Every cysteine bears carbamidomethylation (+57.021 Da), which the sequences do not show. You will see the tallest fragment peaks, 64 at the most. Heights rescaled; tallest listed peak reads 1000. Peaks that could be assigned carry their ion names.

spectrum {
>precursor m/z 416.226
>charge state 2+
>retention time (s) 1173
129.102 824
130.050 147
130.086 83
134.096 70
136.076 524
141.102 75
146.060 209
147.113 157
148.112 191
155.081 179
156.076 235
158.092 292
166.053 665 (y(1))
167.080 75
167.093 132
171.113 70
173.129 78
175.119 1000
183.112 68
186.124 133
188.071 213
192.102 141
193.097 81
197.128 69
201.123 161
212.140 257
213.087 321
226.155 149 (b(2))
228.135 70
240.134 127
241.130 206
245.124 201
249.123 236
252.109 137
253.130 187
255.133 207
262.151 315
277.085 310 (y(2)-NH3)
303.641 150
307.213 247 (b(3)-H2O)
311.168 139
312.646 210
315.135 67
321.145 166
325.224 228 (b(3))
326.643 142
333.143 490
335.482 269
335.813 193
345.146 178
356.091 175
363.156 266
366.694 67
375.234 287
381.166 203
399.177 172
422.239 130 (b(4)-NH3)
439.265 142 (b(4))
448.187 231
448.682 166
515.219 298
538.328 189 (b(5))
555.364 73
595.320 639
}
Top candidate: KPVNVQM(+15.99) (medium)

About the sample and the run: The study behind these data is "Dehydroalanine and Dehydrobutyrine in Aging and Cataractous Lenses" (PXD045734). Organism of origin: Homo sapiens. The sample: material: lens fiber cells; extract: urea-insoluble fraction; lens region: cortex. Digestion: trypsin. The fragmentation method was HCD, and the measurements were made on Q Exactive.